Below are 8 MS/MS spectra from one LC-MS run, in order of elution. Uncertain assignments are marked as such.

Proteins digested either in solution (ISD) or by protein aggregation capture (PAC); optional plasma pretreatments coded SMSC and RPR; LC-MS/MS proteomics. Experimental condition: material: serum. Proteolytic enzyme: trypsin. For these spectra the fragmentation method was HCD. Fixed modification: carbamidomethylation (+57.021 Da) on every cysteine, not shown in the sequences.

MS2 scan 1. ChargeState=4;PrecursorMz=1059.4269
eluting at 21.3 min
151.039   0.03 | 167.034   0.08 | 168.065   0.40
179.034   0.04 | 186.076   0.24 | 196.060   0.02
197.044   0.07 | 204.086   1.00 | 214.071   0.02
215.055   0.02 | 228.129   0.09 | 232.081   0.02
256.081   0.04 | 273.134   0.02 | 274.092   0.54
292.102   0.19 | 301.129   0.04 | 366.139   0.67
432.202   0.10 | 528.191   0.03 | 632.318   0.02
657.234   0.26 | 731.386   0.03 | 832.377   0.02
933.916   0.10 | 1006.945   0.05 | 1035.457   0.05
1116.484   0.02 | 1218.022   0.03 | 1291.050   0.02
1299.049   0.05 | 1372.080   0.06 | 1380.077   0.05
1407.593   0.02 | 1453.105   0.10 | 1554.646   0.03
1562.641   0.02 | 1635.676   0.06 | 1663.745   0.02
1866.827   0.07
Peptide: HYTNSSQDVTVPCR, glycosylated (about 2571 Da of glycan, composition uncertain) - fairly confident, 90%
Measured neutral mass: 4233.678 Da
Annotated peaks:
oxonium HexNAc-2H2O 168.07
oxonium HexNAc-H2O 186.08
oxonium HexNAc 204.09
a2 273.13
oxonium NeuAc-H2O 274.09
oxonium NeuAc 292.10
b2 301.13
oxonium HexHexNAc 366.14
y3 432.20
oxonium Hex2HexNAc 528.19
y5 632.32
oxonium HexHexNAcNeuAc 657.23
y6 731.39
Y0 2+ 832.38
Y1 2+ 933.92
Y1+Fuc 2+ 1006.95
Y2 2+ 1035.46
Y3 2+ 1116.48
Y0 1663.75
Y1 1866.83

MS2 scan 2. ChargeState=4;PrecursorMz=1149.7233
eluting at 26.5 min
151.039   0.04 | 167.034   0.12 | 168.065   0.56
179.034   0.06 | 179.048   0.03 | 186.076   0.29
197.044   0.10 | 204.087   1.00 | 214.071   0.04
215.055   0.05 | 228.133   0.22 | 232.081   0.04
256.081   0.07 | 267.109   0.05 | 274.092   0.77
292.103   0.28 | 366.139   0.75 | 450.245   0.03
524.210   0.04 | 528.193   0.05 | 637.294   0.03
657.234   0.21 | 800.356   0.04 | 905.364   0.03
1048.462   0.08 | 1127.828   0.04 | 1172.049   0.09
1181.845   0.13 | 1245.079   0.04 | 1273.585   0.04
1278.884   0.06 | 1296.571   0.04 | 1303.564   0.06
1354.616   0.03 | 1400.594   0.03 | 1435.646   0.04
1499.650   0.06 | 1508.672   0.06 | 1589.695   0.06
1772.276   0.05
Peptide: no confident match
Measured neutral mass: 4594.864 Da

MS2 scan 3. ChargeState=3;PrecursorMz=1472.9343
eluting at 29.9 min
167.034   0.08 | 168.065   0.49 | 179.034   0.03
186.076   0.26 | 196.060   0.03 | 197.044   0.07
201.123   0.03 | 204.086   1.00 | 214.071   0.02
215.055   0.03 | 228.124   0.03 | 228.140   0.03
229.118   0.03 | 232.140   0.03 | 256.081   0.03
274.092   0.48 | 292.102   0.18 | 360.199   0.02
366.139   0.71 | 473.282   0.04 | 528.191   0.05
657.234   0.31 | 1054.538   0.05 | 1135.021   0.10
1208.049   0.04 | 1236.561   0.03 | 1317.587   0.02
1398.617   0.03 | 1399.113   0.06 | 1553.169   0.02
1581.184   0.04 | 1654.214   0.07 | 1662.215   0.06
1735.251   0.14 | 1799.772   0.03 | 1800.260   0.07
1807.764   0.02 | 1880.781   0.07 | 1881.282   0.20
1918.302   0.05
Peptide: DIVEYYNDSNGSHVLQGR and an N-glycan of composition HexNAc4Hex5Fuc1NeuAc2 (+2350.830 Da), position not fixed by the fragments - fairly confident, 90%
Measured neutral mass: 4415.781 Da
Annotated peaks:
oxonium HexNAc-2H2O 168.07
oxonium HexNAc-H2O 186.08
a2 201.12
oxonium HexNAc 204.09
b2 229.12
y2 232.14
oxonium NeuAc-H2O 274.09
oxonium NeuAc 292.10
y3 360.20
oxonium HexHexNAc 366.14
y4 473.28
oxonium Hex2HexNAc 528.19
oxonium HexHexNAcNeuAc 657.23
y10 1054.54
Y1 2+ 1135.02
Y1+Fuc 2+ 1208.05
Y2 2+ 1236.56
Y3 2+ 1317.59
Y4 2+ 1398.62
Y4 2+ isotope 1399.11

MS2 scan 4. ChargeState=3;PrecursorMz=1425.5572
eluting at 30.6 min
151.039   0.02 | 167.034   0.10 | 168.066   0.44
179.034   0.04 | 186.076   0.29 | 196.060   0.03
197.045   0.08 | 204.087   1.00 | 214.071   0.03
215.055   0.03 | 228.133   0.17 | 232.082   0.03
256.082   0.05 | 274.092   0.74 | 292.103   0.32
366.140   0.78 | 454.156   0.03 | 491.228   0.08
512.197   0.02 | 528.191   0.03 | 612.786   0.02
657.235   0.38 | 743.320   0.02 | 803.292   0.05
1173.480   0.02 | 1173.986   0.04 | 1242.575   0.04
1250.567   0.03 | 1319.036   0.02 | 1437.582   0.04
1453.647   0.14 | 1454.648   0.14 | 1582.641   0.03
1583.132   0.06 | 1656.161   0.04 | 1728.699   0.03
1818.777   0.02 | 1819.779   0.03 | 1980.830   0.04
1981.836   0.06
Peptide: no reliable match
Measured neutral mass: 4273.650 Da

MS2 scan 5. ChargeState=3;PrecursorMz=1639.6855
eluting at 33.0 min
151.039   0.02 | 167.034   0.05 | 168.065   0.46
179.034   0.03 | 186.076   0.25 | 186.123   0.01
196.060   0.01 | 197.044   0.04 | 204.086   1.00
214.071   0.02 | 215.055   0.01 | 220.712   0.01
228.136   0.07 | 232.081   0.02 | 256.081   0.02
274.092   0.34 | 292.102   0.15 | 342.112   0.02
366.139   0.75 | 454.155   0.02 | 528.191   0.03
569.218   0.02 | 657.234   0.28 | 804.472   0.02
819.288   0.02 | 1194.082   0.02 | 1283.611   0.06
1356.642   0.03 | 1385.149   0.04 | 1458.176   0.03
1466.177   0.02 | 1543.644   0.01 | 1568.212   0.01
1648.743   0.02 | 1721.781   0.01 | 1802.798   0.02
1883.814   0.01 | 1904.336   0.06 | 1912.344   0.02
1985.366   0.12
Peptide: unassigned
Measured neutral mass: 4916.035 Da

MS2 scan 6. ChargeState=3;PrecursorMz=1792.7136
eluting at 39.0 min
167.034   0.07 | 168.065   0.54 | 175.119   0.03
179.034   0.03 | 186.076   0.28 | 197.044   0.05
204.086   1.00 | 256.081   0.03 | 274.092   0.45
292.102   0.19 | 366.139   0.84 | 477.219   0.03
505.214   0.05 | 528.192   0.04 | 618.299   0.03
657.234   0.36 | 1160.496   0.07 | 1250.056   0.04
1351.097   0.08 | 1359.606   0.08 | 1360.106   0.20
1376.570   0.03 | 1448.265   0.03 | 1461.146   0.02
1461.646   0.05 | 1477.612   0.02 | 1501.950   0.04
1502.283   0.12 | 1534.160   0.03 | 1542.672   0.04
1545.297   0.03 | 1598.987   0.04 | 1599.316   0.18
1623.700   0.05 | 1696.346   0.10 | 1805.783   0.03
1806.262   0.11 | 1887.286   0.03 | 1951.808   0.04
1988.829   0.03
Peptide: not identified
Measured neutral mass: 5375.119 Da

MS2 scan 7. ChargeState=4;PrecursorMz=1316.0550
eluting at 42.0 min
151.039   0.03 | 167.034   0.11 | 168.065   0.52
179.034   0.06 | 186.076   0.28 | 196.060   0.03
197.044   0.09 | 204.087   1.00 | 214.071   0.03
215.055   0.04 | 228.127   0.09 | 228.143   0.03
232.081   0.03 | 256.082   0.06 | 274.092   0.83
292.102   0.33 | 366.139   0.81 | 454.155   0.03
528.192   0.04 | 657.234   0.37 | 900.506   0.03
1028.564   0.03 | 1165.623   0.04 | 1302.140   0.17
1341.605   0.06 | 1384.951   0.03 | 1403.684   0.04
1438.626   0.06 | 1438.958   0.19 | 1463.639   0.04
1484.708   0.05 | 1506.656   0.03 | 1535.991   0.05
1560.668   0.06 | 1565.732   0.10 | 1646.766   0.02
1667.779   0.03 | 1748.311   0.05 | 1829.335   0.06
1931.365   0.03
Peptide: no peptide assigned
Measured neutral mass: 5260.191 Da

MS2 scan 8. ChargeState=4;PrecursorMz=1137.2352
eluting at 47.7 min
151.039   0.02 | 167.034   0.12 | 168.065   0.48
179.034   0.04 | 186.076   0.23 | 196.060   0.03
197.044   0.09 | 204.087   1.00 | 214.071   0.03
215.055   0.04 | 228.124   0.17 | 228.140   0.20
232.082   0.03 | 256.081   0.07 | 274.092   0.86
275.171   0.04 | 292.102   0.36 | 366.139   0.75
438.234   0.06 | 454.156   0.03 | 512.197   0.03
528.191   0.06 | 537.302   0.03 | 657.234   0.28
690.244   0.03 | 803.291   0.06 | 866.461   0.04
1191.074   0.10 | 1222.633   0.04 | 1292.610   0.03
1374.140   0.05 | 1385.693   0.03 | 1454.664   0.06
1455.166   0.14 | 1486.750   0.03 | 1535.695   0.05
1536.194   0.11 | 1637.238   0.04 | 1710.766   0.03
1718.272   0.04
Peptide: SLTFNETYQDISELVYGAK plus an N-glycan near 2368 Da; its composition is open - fairly confident, 90%
Measured neutral mass: 4544.912 Da
Annotated peaks:
oxonium HexNAc-2H2O 168.07
oxonium HexNAc-H2O 186.08
oxonium HexNAc 204.09
oxonium NeuAc-H2O 274.09
y3 275.17
oxonium NeuAc 292.10
oxonium HexHexNAc 366.14
y4 438.23
oxonium HexHexNAcFuc 512.20
oxonium Hex2HexNAc 528.19
y5 537.30
oxonium HexHexNAcNeuAc 657.23
y8 866.46
Y1 2+ 1191.07
y11 1222.63
Y2 2+ 1292.61
y12 1385.69
Y4 2+ 1454.66
Y4 2+ isotope 1455.17
y13 1486.75
Y5 2+ 1535.70
Y5 2+ isotope 1536.19